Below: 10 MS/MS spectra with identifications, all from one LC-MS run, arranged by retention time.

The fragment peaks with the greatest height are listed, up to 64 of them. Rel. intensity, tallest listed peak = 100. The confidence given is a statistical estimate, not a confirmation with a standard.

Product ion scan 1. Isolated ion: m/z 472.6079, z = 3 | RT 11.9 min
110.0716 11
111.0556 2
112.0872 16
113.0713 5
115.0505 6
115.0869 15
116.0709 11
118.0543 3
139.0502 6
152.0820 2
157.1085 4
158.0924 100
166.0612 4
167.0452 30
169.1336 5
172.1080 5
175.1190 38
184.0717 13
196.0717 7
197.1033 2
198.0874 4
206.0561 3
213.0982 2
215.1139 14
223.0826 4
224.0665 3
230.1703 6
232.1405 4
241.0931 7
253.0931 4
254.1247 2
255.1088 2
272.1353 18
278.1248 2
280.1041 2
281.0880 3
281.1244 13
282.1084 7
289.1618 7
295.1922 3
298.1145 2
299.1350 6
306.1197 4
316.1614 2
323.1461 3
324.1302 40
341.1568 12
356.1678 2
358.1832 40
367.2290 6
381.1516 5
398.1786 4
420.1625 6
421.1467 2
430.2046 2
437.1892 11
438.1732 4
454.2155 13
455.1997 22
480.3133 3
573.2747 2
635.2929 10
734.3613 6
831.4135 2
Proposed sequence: (+229.16)-HLHLISSHSR (85%)
Calculated monoisotopic mass: 1414.7996 Da | Mass error: +1.6 ppm | Cleavages seen: 4 of 9 | Organism: Homo sapiens | Observed mass: 1414.802 Da | Order taken from the database: H3-I5, S6-S9
Peaks accounted for:
110.0716 11 H immonium
111.0556 2 unassigned
112.0872 16 R-NH3 immonium
113.0713 5 unassigned
115.0505 6 unassigned
115.0869 15 unassigned
116.0709 11 unassigned
118.0543 3 unassigned
139.0502 6 unassigned
152.0820 2 unassigned
157.1085 4 y1-H2O
158.0924 100 y1-NH3
166.0612 4 unassigned
167.0452 30 unassigned
169.1336 5 unassigned
172.1080 5 unassigned
175.1190 38 y1
184.0717 13 unassigned
196.0717 7 unassigned
197.1033 2 unassigned
198.0874 4 unassigned
206.0561 3 unassigned
213.0982 2 unassigned
215.1139 14 unassigned
223.0826 4 unassigned
224.0665 3 unassigned
230.1703 6 intact tag
232.1405 4 unassigned
241.0931 7 unassigned
253.0931 4 unassigned
254.1247 2 unassigned
255.1088 2 unassigned
272.1353 18 unassigned
278.1248 2 unassigned
280.1041 2 unassigned
281.0880 3 unassigned
281.1244 13 unassigned
282.1084 7 unassigned
289.1618 7 unassigned
295.1922 3 unassigned
298.1145 2 unassigned
299.1350 6 unassigned
306.1197 4 unassigned
316.1614 2 unassigned
323.1461 3 unassigned
324.1302 40 unassigned
341.1568 12 unassigned
356.1678 2 unassigned
358.1832 40 unassigned
367.2290 6 b1
381.1516 5 unassigned
398.1786 4 unassigned
420.1625 6 unassigned
421.1467 2 unassigned
430.2046 2 unassigned
437.1892 11 unassigned
438.1732 4 unassigned
454.2155 13 unassigned
455.1997 22 unassigned
480.3133 3 b2
573.2747 2 y5
635.2929 10 unassigned
734.3613 6 unassigned
831.4135 2 unassigned

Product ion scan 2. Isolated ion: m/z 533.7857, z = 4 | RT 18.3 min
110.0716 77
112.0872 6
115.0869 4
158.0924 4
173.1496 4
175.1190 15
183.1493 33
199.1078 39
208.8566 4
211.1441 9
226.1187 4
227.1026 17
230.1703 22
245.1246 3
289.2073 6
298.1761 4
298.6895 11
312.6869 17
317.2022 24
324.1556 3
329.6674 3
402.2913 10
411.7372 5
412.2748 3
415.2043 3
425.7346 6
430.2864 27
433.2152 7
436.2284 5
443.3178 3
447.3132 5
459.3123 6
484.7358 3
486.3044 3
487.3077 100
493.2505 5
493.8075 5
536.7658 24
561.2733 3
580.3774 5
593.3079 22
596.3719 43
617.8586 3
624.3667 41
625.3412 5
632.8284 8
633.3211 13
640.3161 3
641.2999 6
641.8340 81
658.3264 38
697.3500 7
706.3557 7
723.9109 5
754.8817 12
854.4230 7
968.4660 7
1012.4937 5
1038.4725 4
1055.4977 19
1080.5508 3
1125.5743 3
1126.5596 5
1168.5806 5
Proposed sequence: (+229.16)-SLGHPEPLSNGRPQGNSR (99%)
Calculated monoisotopic mass: 2131.1086 Da | Mass error: +2.4 ppm | Cleavages seen: 14 of 17 | Organism: Homo sapiens | Observed mass: 2131.114 Da | Order taken from the database: G11-R12, G15-S17
Peaks accounted for:
110.0716 77 H immonium
112.0872 6 R-NH3 immonium
115.0869 4 unassigned
158.0924 4 y1-NH3
173.1496 4 unassigned
175.1190 15 y1
183.1493 33 internal PL-CO
199.1078 39 internal PE-CO
208.8566 4 unassigned
211.1441 9 internal PL
226.1187 4 internal PQ
227.1026 17 internal PE
230.1703 22 intact tag
245.1246 3 y2-NH3
289.2073 6 a1
298.1761 4 internal PLS
298.6895 11 unassigned
312.6869 17 b4^2+
317.2022 24 b1
324.1556 3 internal PEP
329.6674 3 y6^2+
402.2913 10 a2
411.7372 5 unassigned
412.2748 3 b2-H2O
415.2043 3 y4-H2O
425.7346 6 b6^2+
430.2864 27 b2
433.2152 7 y4
436.2284 5 y8^2+
443.3178 3 unassigned
447.3132 5 unassigned
459.3123 6 a3
484.7358 3 y9-NH3^2+
486.3044 3 unassigned
487.3077 100 b3
493.2505 5 y9^2+
493.8075 5 unassigned
536.7658 24 y10^2+
561.2733 3 y5
580.3774 5 unassigned
593.3079 22 y11^2+
596.3719 43 a4
617.8586 3 unassigned
624.3667 41 b4
625.3412 5 internal PLSNGR
632.8284 8 y12-H2O^2+
633.3211 13 y12-NH3^2+
640.3161 3 y6-H2O
641.2999 6 y6-NH3
641.8340 81 y12^2+
658.3264 38 y6
697.3500 7 y13-H2O^2+
706.3557 7 y13^2+
723.9109 5 unassigned
754.8817 12 y14^2+
854.4230 7 y8-NH3
968.4660 7 y9-NH3
1012.4937 5 unassigned
1038.4725 4 unassigned
1055.4977 19 y10-NH3
1080.5508 3 unassigned
1125.5743 3 unassigned
1126.5596 5 unassigned
1168.5806 5 y11-NH3

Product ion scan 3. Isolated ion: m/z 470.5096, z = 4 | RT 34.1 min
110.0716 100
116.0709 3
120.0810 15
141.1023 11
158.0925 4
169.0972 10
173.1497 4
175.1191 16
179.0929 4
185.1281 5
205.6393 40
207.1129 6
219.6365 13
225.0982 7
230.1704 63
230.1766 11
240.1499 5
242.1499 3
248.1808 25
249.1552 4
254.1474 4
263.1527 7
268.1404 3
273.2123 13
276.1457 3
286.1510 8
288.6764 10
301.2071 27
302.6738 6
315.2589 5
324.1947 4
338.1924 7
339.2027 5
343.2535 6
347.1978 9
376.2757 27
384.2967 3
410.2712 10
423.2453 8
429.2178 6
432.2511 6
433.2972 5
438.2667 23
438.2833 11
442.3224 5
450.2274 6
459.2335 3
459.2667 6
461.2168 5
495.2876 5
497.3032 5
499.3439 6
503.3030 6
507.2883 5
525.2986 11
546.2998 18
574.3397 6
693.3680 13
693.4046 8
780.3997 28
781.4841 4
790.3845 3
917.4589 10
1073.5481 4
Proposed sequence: (+229.16)-AHSPALGVHSFSGVQR (99%)
Calculated monoisotopic mass: 1878.0063 Da | Mass error: +1.6 ppm | Cleavages seen: 12 of 15 | Organism: Homo sapiens | Observed mass: 1878.009 Da | Order taken from the database: P4-A5, G13-Q15
Peaks accounted for:
110.0716 100 H immonium
116.0709 3 unassigned
120.0810 15 F immonium
141.1023 11 internal PA-CO
158.0925 4 y1-NH3
169.0972 10 internal PA
173.1497 4 unassigned
175.1191 16 y1
179.0929 4 unassigned
185.1281 5 internal AL
205.6393 40 unassigned
207.1129 6 unassigned
219.6365 13 b2^2+
225.0982 7 internal HS
230.1704 63 intact tag
230.1766 11 unassigned
240.1499 5 unassigned
242.1499 3 internal ALG
248.1808 25 unassigned
249.1552 4 unassigned
254.1474 4 b3-H2O^2+
263.1527 7 b3^2+
268.1404 3 unassigned
273.2123 13 a1
276.1457 3 unassigned
286.1510 8 y2-NH3
288.6764 10 unassigned
301.2071 27 b1
302.6738 6 b4-H2O^2+
315.2589 5 unassigned
324.1947 4 unassigned
338.1924 7 b5-H2O^2+
339.2027 5 internal PALG
343.2535 6 unassigned
347.1978 9 b5^2+
376.2757 27 unassigned
384.2967 3 unassigned
410.2712 10 a2
423.2453 8 b7-H2O^2+
429.2178 6 unassigned
432.2511 6 b7^2+
433.2972 5 unassigned
438.2667 23 b2
438.2833 11 unassigned
442.3224 5 unassigned
450.2274 6 y8-H2O^2+
459.2335 3 y8^2+
459.2667 6 y4
461.2168 5 unassigned
495.2876 5 unassigned
497.3032 5 a3
499.3439 6 unassigned
503.3030 6 unassigned
507.2883 5 b3-H2O
525.2986 11 b3
546.2998 18 y5
574.3397 6 unassigned
693.3680 13 y6
693.4046 8 unassigned
780.3997 28 y7
781.4841 4 unassigned
790.3845 3 unassigned
917.4589 10 y8
1073.5481 4 y10

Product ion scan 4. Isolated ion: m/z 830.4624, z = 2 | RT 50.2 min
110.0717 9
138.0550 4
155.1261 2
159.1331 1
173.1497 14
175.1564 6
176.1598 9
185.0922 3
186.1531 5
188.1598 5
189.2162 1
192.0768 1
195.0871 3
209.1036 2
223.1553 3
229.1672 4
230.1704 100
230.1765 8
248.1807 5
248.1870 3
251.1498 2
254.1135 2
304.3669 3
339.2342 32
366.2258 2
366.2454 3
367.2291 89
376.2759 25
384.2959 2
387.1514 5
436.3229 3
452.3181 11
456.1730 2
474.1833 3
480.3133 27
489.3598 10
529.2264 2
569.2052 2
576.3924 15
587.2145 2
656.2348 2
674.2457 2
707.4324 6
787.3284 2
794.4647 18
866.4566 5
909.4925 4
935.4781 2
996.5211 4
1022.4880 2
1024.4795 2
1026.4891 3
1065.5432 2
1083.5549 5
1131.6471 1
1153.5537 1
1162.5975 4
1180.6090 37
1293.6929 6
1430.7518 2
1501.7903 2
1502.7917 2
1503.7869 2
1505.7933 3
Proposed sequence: (+229.16)-HLPSSDSMSLK(+229.16) (99%)
Calculated monoisotopic mass: 1658.9067 Da | Mass error: +2.1 ppm | Cleavages seen: 10 of 10 | Organism: Homo sapiens | Observed mass: 1658.910 Da | Order taken from the database: none
Peaks accounted for:
110.0717 9 H immonium
138.0550 4 unassigned
155.1261 2 unassigned
159.1331 1 unassigned
173.1497 14 unassigned
175.1564 6 unassigned
176.1598 9 unassigned
185.0922 3 internal PS
186.1531 5 unassigned
188.1598 5 unassigned
189.2162 1 unassigned
192.0768 1 unassigned
195.0871 3 unassigned
209.1036 2 unassigned
223.1553 3 unassigned
229.1672 4 unassigned
230.1704 100 intact tag
230.1765 8 unassigned
248.1807 5 unassigned
248.1870 3 unassigned
251.1498 2 unassigned
254.1135 2 unassigned
304.3669 3 unassigned
339.2342 32 a1
366.2258 2 unassigned
366.2454 3 unassigned
367.2291 89 b1
376.2759 25 y1
384.2959 2 unassigned
387.1514 5 internal PSSD
436.3229 3 unassigned
452.3181 11 a2
456.1730 2 unassigned
474.1833 3 internal PSSDS
480.3133 27 b2
489.3598 10 y2
529.2264 2 unassigned
569.2052 2 unassigned
576.3924 15 y3
587.2145 2 unassigned
656.2348 2 unassigned
674.2457 2 unassigned
707.4324 6 y4
787.3284 2 unassigned
794.4647 18 y5
866.4566 5 b6
909.4925 4 y6
935.4781 2 b7-H2O
996.5211 4 y7
1022.4880 2 unassigned
1024.4795 2 unassigned
1026.4891 3 unassigned
1065.5432 2 y8-H2O
1083.5549 5 y8
1131.6471 1 unassigned
1153.5537 1 b9-H2O
1162.5975 4 y9-H2O
1180.6090 37 y9
1293.6929 6 y10
1430.7518 2 unassigned
1501.7903 2 unassigned
1502.7917 2 unassigned
1503.7869 2 unassigned
1505.7933 3 unassigned

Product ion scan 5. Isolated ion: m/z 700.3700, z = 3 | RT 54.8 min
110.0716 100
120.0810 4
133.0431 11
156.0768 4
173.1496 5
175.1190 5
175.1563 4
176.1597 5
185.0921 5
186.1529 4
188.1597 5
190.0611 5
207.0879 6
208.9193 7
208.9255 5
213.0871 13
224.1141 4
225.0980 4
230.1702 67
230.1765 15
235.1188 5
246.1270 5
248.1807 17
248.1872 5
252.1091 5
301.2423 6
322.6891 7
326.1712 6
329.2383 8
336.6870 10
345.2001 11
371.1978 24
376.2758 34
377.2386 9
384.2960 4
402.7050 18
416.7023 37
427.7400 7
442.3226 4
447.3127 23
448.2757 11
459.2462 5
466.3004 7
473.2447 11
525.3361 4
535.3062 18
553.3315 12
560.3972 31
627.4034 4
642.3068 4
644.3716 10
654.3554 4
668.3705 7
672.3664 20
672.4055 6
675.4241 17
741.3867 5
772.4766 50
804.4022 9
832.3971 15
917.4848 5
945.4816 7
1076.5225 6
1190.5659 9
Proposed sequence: (+229.16)-FASHC(+57.02)LMNHPDLAK(+229.16) (99%)
Calculated monoisotopic mass: 2098.0858 Da | Mass error: +1.1 ppm | Cleavages seen: 13 of 13 | Observed mass: 2098.088 Da | Order taken from the database: none
Peaks accounted for:
110.0716 100 H immonium
120.0810 4 F immonium
133.0431 11 C(cam) immonium
156.0768 4 unassigned
173.1496 5 unassigned
175.1190 5 unassigned
175.1563 4 unassigned
176.1597 5 unassigned
185.0921 5 internal PD-CO
186.1529 4 unassigned
188.1597 5 unassigned
190.0611 5 unassigned
207.0879 6 internal SH-H2O
208.9193 7 unassigned
208.9255 5 unassigned
213.0871 13 internal PD
224.1141 4 internal NH-CO
225.0980 4 internal SH
230.1702 67 intact tag
230.1765 15 unassigned
235.1188 5 internal HP
246.1270 5 unassigned
248.1807 17 unassigned
248.1872 5 unassigned
252.1091 5 internal NH
301.2423 6 unassigned
322.6891 7 unassigned
326.1712 6 internal PDL
329.2383 8 unassigned
336.6870 10 b4^2+
345.2001 11 unassigned
371.1978 24 unassigned
376.2758 34 y1
377.2386 9 b1
384.2960 4 unassigned
402.7050 18 unassigned
416.7023 37 b5^2+
427.7400 7 unassigned
442.3226 4 unassigned
447.3127 23 y2
448.2757 11 b2
459.2462 5 unassigned
466.3004 7 unassigned
473.2447 11 b6^2+
525.3361 4 unassigned
535.3062 18 b3
553.3315 12 unassigned
560.3972 31 y3
627.4034 4 unassigned
642.3068 4 unassigned
644.3716 10 a4
654.3554 4 b4-H2O
668.3705 7 unassigned
672.3664 20 b4
672.4055 6 unassigned
675.4241 17 y4
741.3867 5 unassigned
772.4766 50 y5
804.4022 9 a5
832.3971 15 b5
917.4848 5 a6
945.4816 7 b6
1076.5225 6 b7
1190.5659 9 b8

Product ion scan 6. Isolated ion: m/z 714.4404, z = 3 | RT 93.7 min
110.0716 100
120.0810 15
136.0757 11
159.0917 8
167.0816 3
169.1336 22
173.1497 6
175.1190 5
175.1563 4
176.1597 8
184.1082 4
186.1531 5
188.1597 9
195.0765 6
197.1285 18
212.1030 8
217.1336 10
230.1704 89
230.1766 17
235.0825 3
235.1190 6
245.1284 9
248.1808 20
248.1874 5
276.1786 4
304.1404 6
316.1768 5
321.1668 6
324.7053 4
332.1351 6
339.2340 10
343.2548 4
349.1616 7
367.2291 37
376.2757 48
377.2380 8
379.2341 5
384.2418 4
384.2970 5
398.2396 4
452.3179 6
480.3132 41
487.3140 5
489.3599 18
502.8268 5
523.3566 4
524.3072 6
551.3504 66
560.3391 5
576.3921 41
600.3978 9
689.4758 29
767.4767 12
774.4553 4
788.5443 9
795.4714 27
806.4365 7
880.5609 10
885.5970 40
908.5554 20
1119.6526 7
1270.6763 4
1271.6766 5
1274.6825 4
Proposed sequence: (+229.16)-HLAPFLPNHPVISLK(+229.16) (99%)
Calculated monoisotopic mass: 2140.2927 Da | Mass error: +3.1 ppm | Cleavages seen: 13 of 14 | Organism: Homo sapiens | Observed mass: 2140.299 Da | Order taken from the database: P7-N8
Peaks accounted for:
110.0716 100 H immonium
120.0810 15 F immonium
136.0757 11 unassigned
159.0917 8 unassigned
167.0816 3 unassigned
169.1336 22 internal PV-CO
173.1497 6 unassigned
175.1190 5 unassigned
175.1563 4 unassigned
176.1597 8 unassigned
184.1082 4 internal PN-CO
186.1531 5 unassigned
188.1597 9 unassigned
195.0765 6 unassigned
197.1285 18 internal PV
212.1030 8 internal PN
217.1336 10 internal PF-CO
230.1704 89 intact tag
230.1766 17 unassigned
235.0825 3 unassigned
235.1190 6 internal HP
245.1284 9 internal PF
248.1808 20 unassigned
248.1874 5 unassigned
276.1786 4 b3^2+
304.1404 6 unassigned
316.1768 5 unassigned
321.1668 6 unassigned
324.7053 4 b4^2+
332.1351 6 unassigned
339.2340 10 a1
343.2548 4 unassigned
349.1616 7 internal PNH
367.2291 37 b1
376.2757 48 y1
377.2380 8 unassigned
379.2341 5 unassigned
384.2418 4 unassigned
384.2970 5 unassigned
398.2396 4 b5^2+
452.3179 6 a2
480.3132 41 b2
487.3140 5 unassigned
489.3599 18 y2
502.8268 5 y7-H2O^2+
523.3566 4 a3
524.3072 6 unassigned
551.3504 66 b3
560.3391 5 unassigned
576.3921 41 y3
600.3978 9 unassigned
689.4758 29 y4
767.4767 12 a5
774.4553 4 b12-H2O^2+
788.5443 9 y5
795.4714 27 b5
806.4365 7 unassigned
880.5609 10 a6
885.5970 40 y6
908.5554 20 b6
1119.6526 7 b8
1270.6763 4 unassigned
1271.6766 5 unassigned
1274.6825 4 unassigned

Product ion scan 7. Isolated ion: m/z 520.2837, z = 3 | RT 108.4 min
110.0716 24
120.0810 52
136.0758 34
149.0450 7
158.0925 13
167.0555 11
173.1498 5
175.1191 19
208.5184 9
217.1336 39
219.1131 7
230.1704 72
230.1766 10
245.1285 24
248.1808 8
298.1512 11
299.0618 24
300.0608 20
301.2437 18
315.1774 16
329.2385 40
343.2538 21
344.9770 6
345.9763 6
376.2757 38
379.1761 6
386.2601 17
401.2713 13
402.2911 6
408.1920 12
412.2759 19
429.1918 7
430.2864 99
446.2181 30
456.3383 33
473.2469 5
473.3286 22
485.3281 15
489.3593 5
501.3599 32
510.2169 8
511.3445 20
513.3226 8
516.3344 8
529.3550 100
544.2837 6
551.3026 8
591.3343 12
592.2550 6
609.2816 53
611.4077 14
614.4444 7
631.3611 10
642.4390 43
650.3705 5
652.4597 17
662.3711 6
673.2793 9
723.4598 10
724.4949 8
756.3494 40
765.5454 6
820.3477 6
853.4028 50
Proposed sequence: (+229.16)-VTVIPFYMGM(+15.99)R (90%); alternatively (+229.16)-VTVIPFYM(+15.99)GMR (10%)
Calculated monoisotopic mass: 1557.8250 Da | Mass error: +2.7 ppm | Cleavages seen: 9 of 10 | Organism: Homo sapiens | Observed mass: 1557.829 Da | Order taken from the database: G9-M10
Peaks accounted for for the first candidate:
110.0716 24 unassigned
120.0810 52 F immonium
136.0758 34 Y immonium
149.0450 7 unassigned
158.0925 13 y1-NH3
167.0555 11 unassigned
173.1498 5 unassigned
175.1191 19 y1
208.5184 9 unassigned
217.1336 39 unassigned
219.1131 7 unassigned
230.1704 72 intact tag
230.1766 10 unassigned
245.1285 24 unassigned
248.1808 8 unassigned
298.1512 11 unassigned
299.0618 24 unassigned
300.0608 20 unassigned
301.2437 18 a1
315.1774 16 y3-CH4SO
329.2385 40 b1
343.2538 21 unassigned
344.9770 6 unassigned
345.9763 6 unassigned
376.2757 38 unassigned
379.1761 6 y3
386.2601 17 unassigned
401.2713 13 unassigned
402.2911 6 a2
408.1920 12 internal PFY
412.2759 19 b2-H2O
429.1918 7 unassigned
430.2864 99 b2
446.2181 30 y4-CH4SO
456.3383 33 unassigned
473.2469 5 unassigned
473.3286 22 unassigned
485.3281 15 unassigned
489.3593 5 unassigned
501.3599 32 a3
510.2169 8 y4
511.3445 20 b3-H2O
513.3226 8 unassigned
516.3344 8 unassigned
529.3550 100 b3
544.2837 6 unassigned
551.3026 8 unassigned
591.3343 12 unassigned
592.2550 6 unassigned
609.2816 53 y5-CH4SO
611.4077 14 unassigned
614.4444 7 a4
631.3611 10 unassigned
642.4390 43 b4
650.3705 5 unassigned
652.4597 17 unassigned
662.3711 6 unassigned
673.2793 9 y5
723.4598 10 unassigned
724.4949 8 unassigned
756.3494 40 y6-CH4SO
765.5454 6 unassigned
820.3477 6 y6
853.4028 50 y7-CH4SO

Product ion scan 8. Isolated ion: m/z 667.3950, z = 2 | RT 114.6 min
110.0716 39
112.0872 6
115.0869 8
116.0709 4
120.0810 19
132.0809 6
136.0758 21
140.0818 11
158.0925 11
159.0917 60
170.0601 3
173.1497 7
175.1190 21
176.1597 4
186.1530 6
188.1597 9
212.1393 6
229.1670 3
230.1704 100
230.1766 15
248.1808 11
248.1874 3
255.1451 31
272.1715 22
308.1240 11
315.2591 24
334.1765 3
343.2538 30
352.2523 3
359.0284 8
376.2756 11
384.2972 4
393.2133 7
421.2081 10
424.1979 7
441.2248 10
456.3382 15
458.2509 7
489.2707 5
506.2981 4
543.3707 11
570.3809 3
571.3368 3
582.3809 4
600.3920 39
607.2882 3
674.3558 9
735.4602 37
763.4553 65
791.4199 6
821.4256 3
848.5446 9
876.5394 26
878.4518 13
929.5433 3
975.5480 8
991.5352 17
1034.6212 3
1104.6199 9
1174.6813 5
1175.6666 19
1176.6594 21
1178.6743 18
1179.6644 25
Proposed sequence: (+229.16)-LLSGYLWPR (99%)
Calculated monoisotopic mass: 1332.7757 Da | Mass error: -0.2 ppm | Cleavages seen: 8 of 8 | Organism: Homo sapiens | Observed mass: 1332.775 Da | Order taken from the database: none
Peaks accounted for:
110.0716 39 unassigned
112.0872 6 R-NH3 immonium
115.0869 8 unassigned
116.0709 4 unassigned
120.0810 19 unassigned
132.0809 6 unassigned
136.0758 21 Y immonium
140.0818 11 unassigned
158.0925 11 y1-NH3
159.0917 60 W immonium
170.0601 3 unassigned
173.1497 7 unassigned
175.1190 21 y1
176.1597 4 unassigned
186.1530 6 unassigned
188.1597 9 unassigned
212.1393 6 unassigned
229.1670 3 unassigned
230.1704 100 intact tag
230.1766 15 unassigned
248.1808 11 unassigned
248.1874 3 unassigned
255.1451 31 y2-NH3
272.1715 22 y2
308.1240 11 internal SGY
315.2591 24 a1
334.1765 3 internal GYL
343.2538 30 b1
352.2523 3 unassigned
359.0284 8 unassigned
376.2756 11 unassigned
384.2972 4 unassigned
393.2133 7 unassigned
421.2081 10 internal LSGY
424.1979 7 unassigned
441.2248 10 y3-NH3
456.3382 15 b2
458.2509 7 y3
489.2707 5 unassigned
506.2981 4 unassigned
543.3707 11 b3
570.3809 3 unassigned
571.3368 3 y4
582.3809 4 b4-H2O
600.3920 39 b4
607.2882 3 unassigned
674.3558 9 unassigned
735.4602 37 a5
763.4553 65 b5
791.4199 6 y6
821.4256 3 unassigned
848.5446 9 a6
876.5394 26 b6
878.4518 13 y7
929.5433 3 unassigned
975.5480 8 unassigned
991.5352 17 y8
1034.6212 3 unassigned
1104.6199 9 unassigned
1174.6813 5 unassigned
1175.6666 19 unassigned
1176.6594 21 unassigned
1178.6743 18 unassigned
1179.6644 25 unassigned

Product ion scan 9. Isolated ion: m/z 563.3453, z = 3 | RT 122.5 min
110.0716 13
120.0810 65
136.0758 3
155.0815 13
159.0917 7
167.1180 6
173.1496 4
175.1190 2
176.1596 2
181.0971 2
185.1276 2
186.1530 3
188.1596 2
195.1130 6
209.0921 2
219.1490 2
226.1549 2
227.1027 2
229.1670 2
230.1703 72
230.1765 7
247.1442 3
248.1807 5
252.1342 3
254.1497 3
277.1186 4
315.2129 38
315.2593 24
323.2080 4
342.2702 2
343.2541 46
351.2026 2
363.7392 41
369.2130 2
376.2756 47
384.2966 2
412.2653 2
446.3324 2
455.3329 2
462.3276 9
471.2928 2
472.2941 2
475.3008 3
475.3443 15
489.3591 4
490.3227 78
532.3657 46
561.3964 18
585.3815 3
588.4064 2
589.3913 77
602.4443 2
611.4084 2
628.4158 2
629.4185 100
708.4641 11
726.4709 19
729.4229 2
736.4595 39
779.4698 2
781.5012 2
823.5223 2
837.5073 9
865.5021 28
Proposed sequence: (+229.16)-IFVFEPPPGVK(+229.16) (99%)
Calculated monoisotopic mass: 1687.0115 Da | Mass error: +1.5 ppm | Cleavages seen: 10 of 10 | Organism: Homo sapiens | Observed mass: 1687.014 Da | Order taken from the database: none
Peaks accounted for:
110.0716 13 unassigned
120.0810 65 F immonium
136.0758 3 unassigned
155.0815 13 internal PG
159.0917 7 unassigned
167.1180 6 internal PP-CO
173.1496 4 unassigned
175.1190 2 unassigned
176.1596 2 unassigned
181.0971 2 unassigned
185.1276 2 unassigned
186.1530 3 unassigned
188.1596 2 unassigned
195.1130 6 internal PP
209.0921 2 internal EP-H2O
219.1490 2 internal FV-CO
226.1549 2 unassigned
227.1027 2 internal EP
229.1670 2 unassigned
230.1703 72 intact tag
230.1765 7 unassigned
247.1442 3 internal FV
248.1807 5 unassigned
252.1342 3 internal PPG
254.1497 3 internal PGV
277.1186 4 internal FE
315.2129 38 y4^2+
315.2593 24 a1
323.2080 4 unassigned
342.2702 2 unassigned
343.2541 46 b1
351.2026 2 internal PPGV
363.7392 41 y5^2+
369.2130 2 unassigned
376.2756 47 y1
384.2966 2 unassigned
412.2653 2 y6^2+
446.3324 2 unassigned
455.3329 2 unassigned
462.3276 9 a2
471.2928 2 unassigned
472.2941 2 unassigned
475.3008 3 unassigned
475.3443 15 y2
489.3591 4 unassigned
490.3227 78 b2
532.3657 46 y3
561.3964 18 a3
585.3815 3 unassigned
588.4064 2 unassigned
589.3913 77 b3
602.4443 2 unassigned
611.4084 2 y4-H2O
628.4158 2 unassigned
629.4185 100 y4
708.4641 11 a4
726.4709 19 y5
729.4229 2 unassigned
736.4595 39 b4
779.4698 2 unassigned
781.5012 2 unassigned
823.5223 2 y6
837.5073 9 a5
865.5021 28 b5

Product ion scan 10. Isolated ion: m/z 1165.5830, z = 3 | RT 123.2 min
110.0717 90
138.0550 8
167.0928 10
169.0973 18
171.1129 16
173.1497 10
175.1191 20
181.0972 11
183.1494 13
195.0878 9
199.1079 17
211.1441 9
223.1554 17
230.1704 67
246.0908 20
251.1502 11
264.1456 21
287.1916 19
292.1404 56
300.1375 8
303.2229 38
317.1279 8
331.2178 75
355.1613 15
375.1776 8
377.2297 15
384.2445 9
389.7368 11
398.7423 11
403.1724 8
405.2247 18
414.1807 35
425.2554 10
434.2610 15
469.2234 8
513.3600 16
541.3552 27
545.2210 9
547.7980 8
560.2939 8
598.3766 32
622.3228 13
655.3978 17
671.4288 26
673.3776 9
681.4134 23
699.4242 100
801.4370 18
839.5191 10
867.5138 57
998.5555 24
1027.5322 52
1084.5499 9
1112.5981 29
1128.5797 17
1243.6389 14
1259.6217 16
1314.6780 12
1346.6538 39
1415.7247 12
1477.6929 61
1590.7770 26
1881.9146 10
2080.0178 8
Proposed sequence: (+229.16)-TPIGTPAMNMATPTPGHIMSMTPEQLQAWR (99%)
Calculated monoisotopic mass: 3493.7181 Da | Mass error: +2.6 ppm | Cleavages seen: 21 of 29 | Organism: Homo sapiens | Observed mass: 3493.727 Da | Order taken from the database: P2-I3, P6-A7, P13-T14, P15-H17, P23-E24, Q27-W29
Peaks accounted for:
110.0717 90 H immonium
138.0550 8 unassigned
167.0928 10 internal GH-CO
169.0973 18 internal PA
171.1129 16 internal IG
173.1497 10 unassigned
175.1191 20 y1
181.0972 11 internal TP-H2O
183.1494 13 internal PI-CO
195.0878 9 internal GH
199.1079 17 internal TP
211.1441 9 internal PI
223.1554 17 internal HI-CO
230.1704 67 intact tag
246.0908 20 internal MN
251.1502 11 internal HI
264.1456 21 unassigned
287.1916 19 unassigned
292.1404 56 internal PGH
300.1375 8 internal PAM
303.2229 38 a1
317.1279 8 internal AMN
331.2178 75 b1
355.1613 15 internal PEQ
375.1776 8 unassigned
377.2297 15 unassigned
384.2445 9 unassigned
389.7368 11 unassigned
398.7423 11 unassigned
403.1724 8 unassigned
405.2247 18 internal PGHI
414.1807 35 internal PAMN
425.2554 10 unassigned
434.2610 15 unassigned
469.2234 8 internal HIMS
513.3600 16 a3
541.3552 27 b3
545.2210 9 internal PAMNM
547.7980 8 unassigned
560.2939 8 y4
598.3766 32 b4
622.3228 13 unassigned
655.3978 17 unassigned
671.4288 26 a5
673.3776 9 y5
681.4134 23 b5-H2O
699.4242 100 b5
801.4370 18 y6
839.5191 10 a7
867.5138 57 b7
998.5555 24 b8
1027.5322 52 y8
1084.5499 9 unassigned
1112.5981 29 b9
1128.5797 17 y9
1243.6389 14 b10
1259.6217 16 y10
1314.6780 12 b11
1346.6538 39 y11
1415.7247 12 b12
1477.6929 61 y12
1590.7770 26 y13
1881.9146 10 y16
2080.0178 8 y18

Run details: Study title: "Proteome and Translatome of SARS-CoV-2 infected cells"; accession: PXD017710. Sample from Homo sapiens. Experimental condition: run type: fraction series; material: cells; fraction: 8. Protease for the digest: trypsin. Spectra were acquired by HCD fragmentation; the instrument was Q Exactive HF.